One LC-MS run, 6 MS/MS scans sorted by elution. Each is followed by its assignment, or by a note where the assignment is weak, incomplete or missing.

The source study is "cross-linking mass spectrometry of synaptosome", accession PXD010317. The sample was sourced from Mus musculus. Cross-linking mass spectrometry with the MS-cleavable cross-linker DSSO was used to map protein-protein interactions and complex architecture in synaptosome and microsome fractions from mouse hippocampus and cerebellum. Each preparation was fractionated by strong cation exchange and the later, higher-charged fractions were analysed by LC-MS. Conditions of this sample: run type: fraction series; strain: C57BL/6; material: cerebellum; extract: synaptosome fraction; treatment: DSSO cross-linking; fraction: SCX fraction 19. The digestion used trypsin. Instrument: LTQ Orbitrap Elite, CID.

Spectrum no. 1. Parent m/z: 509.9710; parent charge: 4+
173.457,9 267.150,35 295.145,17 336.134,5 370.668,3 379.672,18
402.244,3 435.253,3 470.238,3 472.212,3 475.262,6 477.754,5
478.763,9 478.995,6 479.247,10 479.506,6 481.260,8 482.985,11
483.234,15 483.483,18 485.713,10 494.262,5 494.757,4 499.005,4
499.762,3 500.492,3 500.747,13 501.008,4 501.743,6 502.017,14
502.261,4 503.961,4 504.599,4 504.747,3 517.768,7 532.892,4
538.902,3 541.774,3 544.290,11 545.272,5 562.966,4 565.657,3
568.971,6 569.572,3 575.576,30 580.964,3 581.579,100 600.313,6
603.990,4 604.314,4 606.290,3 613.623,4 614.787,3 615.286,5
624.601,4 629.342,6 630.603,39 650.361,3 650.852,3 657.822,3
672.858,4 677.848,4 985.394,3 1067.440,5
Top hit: unknown
Measured neutral mass: 2035.855 Da

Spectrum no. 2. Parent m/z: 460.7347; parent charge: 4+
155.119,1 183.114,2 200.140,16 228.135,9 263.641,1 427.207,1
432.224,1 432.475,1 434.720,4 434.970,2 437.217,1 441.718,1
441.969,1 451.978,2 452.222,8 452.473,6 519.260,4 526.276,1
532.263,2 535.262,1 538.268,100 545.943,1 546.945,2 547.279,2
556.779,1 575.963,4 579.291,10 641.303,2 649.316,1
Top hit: NLGGTREPFNIDVDHR
Assignment confidence: 0.99
PTMs: none | Bonds covered: 8 of 15 | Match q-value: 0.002 | From protein: Contactin-associated protein-like 2 (Cntnap2, Q9CPW0) | Measured neutral mass: 1838.910 Da
Assigned peaks: 427.207 [y3], 526.276 [y4], 263.641 [y4²⁺], 641.303 [y5], 434.720 [y7²⁺], 556.779 [y9²⁺], 519.260 [y13³⁺], 538.268 [y14³⁺], 575.963 [y15³⁺], 432.224 [y15⁴⁺], 228.135 [b2], 535.262 [b10-NH3²⁺], 649.316 [b12-NH3²⁺], 200.140 [a2], 432.475 [y15⁴⁺ 13C]

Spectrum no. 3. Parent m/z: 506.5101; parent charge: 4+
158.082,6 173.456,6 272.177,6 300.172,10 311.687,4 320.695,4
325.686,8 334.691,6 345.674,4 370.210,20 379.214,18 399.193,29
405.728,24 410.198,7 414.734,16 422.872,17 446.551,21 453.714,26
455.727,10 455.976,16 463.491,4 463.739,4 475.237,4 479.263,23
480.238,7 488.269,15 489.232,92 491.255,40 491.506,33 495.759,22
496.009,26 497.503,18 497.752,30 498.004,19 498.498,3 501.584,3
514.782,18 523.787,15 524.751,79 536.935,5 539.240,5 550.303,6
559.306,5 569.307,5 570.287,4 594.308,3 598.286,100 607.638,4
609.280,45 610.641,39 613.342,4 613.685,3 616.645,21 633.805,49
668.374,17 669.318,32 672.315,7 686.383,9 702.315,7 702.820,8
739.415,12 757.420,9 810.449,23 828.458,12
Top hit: [Carbamyl]-ATAKATVAAFAASEGHSHPR
Assignment confidence: 0.65
Alternative assignments: ATAK[Carbamyl]ATVAAFAASEGHSHPR 0.05; anything else 0.30
The site of the modification is ambiguous.
Measured neutral mass: 2022.011 Da
Assigned peaks for the leading candidate: 345.674 [y6²⁺], 410.198 [y7²⁺], 453.714 [y8²⁺], 489.232 [y9²⁺], 524.751 [y10²⁺], 598.286 [y11²⁺], 399.193 [y11³⁺], 633.805 [y12²⁺], 422.872 [y12³⁺], 669.318 [y13²⁺], 446.551 [y13³⁺], 536.935 [y16³⁺], 686.383 [b7], 757.420 [b8], 379.214 [b8²⁺], 828.458 [b9], 414.734 [b9²⁺], 488.269 [b10²⁺], 523.787 [b11²⁺], 559.306 [b12²⁺], 569.307 [b6-H2O], 570.287 [b6-NH3], 668.374 [b7-H2O], 334.691 [b7-H2O²⁺], 739.415 [b8-H2O], 370.210 [b8-H2O²⁺], 810.449 [b9-H2O], 405.728 [b9-H2O²⁺], 479.263 [b10-H2O²⁺], 514.782 [b11-H2O²⁺], 550.303 [b12-H2O²⁺], 594.308 [b13-NH3²⁺]

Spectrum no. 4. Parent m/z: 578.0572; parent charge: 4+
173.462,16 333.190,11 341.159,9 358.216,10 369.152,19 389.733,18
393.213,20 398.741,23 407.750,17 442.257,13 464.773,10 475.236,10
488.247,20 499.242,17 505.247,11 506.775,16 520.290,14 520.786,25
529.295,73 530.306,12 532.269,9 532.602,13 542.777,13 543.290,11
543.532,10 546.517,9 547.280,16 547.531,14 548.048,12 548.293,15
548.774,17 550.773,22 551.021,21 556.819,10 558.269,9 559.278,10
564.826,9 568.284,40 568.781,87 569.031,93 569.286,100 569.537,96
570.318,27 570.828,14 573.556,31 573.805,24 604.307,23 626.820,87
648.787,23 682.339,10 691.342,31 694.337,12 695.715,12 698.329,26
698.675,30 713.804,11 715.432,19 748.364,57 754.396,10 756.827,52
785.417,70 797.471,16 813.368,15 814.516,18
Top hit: QFRVIAVNEVGSSHPSLPSER
Assignment confidence: 0.90
PTMs: none | Bonds covered: 7 of 20 | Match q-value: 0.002 | From protein: Neurofascin (Nfasc, Q810U3) | Measured neutral mass: 2308.200 Da
Assigned peaks: 488.247 [y4], 785.417 [y7], 393.213 [y7²⁺], 548.774 [y10²⁺], 626.820 [y12²⁺], 691.342 [y13²⁺], 748.364 [y14²⁺], 499.242 [y14³⁺], 532.269 [y15³⁺], 715.432 [b6], 358.216 [b6²⁺], 407.750 [b7²⁺], 464.773 [b8²⁺], 529.295 [b9²⁺], 568.284 [y11-H2O²⁺], 682.339 [y13-H2O²⁺], 797.471 [b7-NH3], 520.290 [b9-H2O²⁺], 520.786 [b9-NH3²⁺], 570.318 [b10-NH3²⁺], 754.396 [b14-NH3²⁺], 573.556 [parent-H2O⁴⁺], 573.805 [parent-NH3⁴⁺], 369.152 [int. GSSH], 532.602 [y15³⁺ 13C]

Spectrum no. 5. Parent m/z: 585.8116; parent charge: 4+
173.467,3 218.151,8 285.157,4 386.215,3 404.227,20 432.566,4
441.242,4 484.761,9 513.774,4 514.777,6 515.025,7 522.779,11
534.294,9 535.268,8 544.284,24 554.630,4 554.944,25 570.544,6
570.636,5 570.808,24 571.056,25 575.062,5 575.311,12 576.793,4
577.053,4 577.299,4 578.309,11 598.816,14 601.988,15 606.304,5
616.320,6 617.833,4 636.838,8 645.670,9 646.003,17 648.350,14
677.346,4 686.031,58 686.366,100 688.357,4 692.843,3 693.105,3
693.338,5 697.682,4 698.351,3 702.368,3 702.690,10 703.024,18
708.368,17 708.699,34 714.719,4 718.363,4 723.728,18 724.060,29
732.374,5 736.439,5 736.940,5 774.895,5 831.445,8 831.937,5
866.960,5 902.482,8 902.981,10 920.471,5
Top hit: NASNDIVRHGGSLGLGLAAMGTAR picked at isotope +2
Assignment confidence: 0.75
Alternative assignments: anything else 0.25
Measured neutral mass: 2339.217 Da (M+2 peak)
Assigned peaks: 404.227 [y4], 535.268 [y5], 606.304 [y6], 677.346 [y7], 575.311 [y18³⁺], 774.895 [b16²⁺], 831.445 [b17²⁺], 554.630 [b17³⁺], 866.960 [b18²⁺], 578.309 [b18³⁺], 902.482 [b19²⁺], 601.988 [b19³⁺], 645.670 [b20³⁺], 698.351 [b22³⁺], 386.215 [y4-H2O], 646.003 [b20³⁺ 13C], 902.981 [b19²⁺ 13C]

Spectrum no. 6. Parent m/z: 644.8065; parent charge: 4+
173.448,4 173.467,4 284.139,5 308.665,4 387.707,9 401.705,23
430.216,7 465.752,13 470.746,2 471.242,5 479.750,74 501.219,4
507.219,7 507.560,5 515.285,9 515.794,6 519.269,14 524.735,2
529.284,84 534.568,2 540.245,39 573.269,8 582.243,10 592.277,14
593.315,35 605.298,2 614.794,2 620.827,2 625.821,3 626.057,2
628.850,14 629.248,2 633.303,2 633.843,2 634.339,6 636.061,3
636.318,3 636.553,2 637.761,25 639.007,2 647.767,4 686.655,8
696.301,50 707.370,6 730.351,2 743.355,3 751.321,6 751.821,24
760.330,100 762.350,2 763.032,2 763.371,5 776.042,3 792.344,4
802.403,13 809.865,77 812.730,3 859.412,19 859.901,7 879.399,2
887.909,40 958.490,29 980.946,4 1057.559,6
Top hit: ARQYPWGVVQVEN[Deamidated]ENHC[Carbamidomethyl]DFVK
Assignment confidence: 0.65
Alternative assignments: ARQYPWGVVQVENEN[Deamidated]HC[Carbamidomethyl]DFVK 0.20; anything else 0.15
The site of the modification is ambiguous.
Measured neutral mass: 2575.197 Da
Assigned peaks for the leading candidate: 524.735 [y8²⁺], 582.243 [y9²⁺], 696.301 [y11²⁺], 760.330 [y12²⁺], 507.219 [y12³⁺], 809.865 [y13²⁺], 540.245 [y13³⁺], 573.269 [y14³⁺], 887.909 [y15²⁺], 592.277 [y15³⁺], 980.946 [y16²⁺], 686.655 [y17³⁺], 519.269 [b4], 308.665 [b5²⁺], 802.403 [b6], 401.705 [b6²⁺], 430.216 [b7²⁺], 958.490 [b8], 479.750 [b8²⁺], 1057.559 [b9], 529.284 [b9²⁺], 593.315 [b10²⁺], 707.370 [b12²⁺], 637.761 [y10-H2O²⁺], 751.321 [y12-H2O²⁺], 751.821 [y12-NH3²⁺], 879.399 [y15-NH3²⁺], 470.746 [b8-H2O²⁺], 471.242 [b8-NH3²⁺], 633.843 [b11-H2O²⁺], 634.339 [b11-NH3²⁺], 859.412 [parent³⁺], 284.139 [int. PW]